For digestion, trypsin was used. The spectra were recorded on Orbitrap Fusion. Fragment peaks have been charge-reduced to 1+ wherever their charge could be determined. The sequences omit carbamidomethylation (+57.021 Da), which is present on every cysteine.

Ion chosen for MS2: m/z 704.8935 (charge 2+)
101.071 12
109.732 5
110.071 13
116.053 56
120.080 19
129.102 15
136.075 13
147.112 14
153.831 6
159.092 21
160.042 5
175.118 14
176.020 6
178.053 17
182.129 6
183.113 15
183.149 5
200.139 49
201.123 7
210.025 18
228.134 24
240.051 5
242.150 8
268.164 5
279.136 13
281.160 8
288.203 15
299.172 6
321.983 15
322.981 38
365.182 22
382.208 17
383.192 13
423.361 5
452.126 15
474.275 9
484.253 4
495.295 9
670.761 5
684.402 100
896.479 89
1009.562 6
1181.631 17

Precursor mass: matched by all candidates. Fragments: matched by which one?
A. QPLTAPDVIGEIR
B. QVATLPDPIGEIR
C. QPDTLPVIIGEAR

Answer: B
Number of matched b and y ions: 3 for A, 9 for B and 1 for C.

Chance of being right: 0.99
Matched peaks:
101.071 a1
175.118 y1
200.139 a2
228.134 b2
268.164 internal PIG
281.160 b3-H2O
288.203 y2
299.172 b3
382.208 b4-H2O
383.192 b4-NH3
474.275 y4
495.295 b5-H2O
684.402 y6
896.479 y8
1009.562 y9
1181.631 y11